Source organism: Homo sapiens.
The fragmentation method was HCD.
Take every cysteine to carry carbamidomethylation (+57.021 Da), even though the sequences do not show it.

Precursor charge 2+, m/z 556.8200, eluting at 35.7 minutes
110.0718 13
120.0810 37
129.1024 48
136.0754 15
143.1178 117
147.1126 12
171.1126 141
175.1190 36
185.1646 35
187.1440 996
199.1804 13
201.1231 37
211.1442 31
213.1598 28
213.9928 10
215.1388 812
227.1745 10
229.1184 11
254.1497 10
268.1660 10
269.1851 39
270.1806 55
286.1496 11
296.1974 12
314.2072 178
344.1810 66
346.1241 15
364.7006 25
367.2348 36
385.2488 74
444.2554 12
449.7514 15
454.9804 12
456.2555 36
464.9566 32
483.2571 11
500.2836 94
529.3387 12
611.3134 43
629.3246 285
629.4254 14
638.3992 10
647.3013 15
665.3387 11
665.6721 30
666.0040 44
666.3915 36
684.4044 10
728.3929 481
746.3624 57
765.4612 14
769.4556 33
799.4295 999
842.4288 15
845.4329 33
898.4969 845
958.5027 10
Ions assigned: y3 +PLD at 344.18, y4 +R at 500.28, y5 +E at 629.32, y6 +V at 728.39, y6++ at 364.70, y7 +A at 799.43, y8 +V at 898.50, y8++ at 449.75, b2 +TL at 215.14, b3 +V at 314.21, b7 at 769.46, y2-H2O at 229.12, y4-NH3 at 483.26, y5-H2O at 611.31, b3-H2O at 296.20, b4-H2O at 367.23, a2 at 187.14, internal VA-CO at 143.12, internal VA at 171.11, internal LV-CO at 185.16, internal PL at 211.14, internal LV at 213.16, internal VAV at 270.18, internal ER at 286.15, internal AVER at 456.26
Putative IDs:
1) TLVAVERPLD, 99%
Calculated mass: 1111.6237 Da
Precursor error: +1.5 ppm
Intensity explained: 88%
Protein match: U3 small nucleolar RNA-associated protein 4 homolog (UTP4, Q969X6)
Organism: Homo sapiens